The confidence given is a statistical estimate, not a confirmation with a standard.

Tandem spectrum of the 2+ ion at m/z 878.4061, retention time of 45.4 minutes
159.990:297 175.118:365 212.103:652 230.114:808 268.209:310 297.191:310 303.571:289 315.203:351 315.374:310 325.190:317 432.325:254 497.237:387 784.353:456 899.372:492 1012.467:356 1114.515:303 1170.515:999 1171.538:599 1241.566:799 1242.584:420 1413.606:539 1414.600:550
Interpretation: AGTLGDAGTLDDTTYER
Probability correct: 99%
Mods: none
Chemical formula: C72H114N20O31
Precursor mass error: +1.0 ppm
Intensity explained: 66%
Cleavages seen: 8 of 16
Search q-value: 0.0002
Taxon: Bos taurus
Observed mass: 1754.798 Da
Cleavage: one end was not made by the enzyme
Residues whose order the peaks leave open: A1-T3, G5-D6, G8-T9, D12-E16
Assignments: y1 at 175.118; b3-H2O at 212.103; b3 at 230.114; b4-H2O at 325.190; b6-H2O at 497.237; y6 at 784.353; y7 at 899.372; y8 at 1012.467; y10 at 1170.515; y11 at 1241.566; y13 at 1413.606; y13 M+1 at 1414.600

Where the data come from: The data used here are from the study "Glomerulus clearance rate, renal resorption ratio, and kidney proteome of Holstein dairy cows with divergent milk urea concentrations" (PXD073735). The analysed material came from Bos taurus. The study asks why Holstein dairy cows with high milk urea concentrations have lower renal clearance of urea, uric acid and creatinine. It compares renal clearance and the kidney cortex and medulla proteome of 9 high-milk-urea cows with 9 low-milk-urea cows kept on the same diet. Sample conditions: strain: German Holstein; material: kidney cortex and medulla; medium: total mixed ration, 15% crude protein. The digest was prepared with trypsin. Source instrument: Q Exactive HF.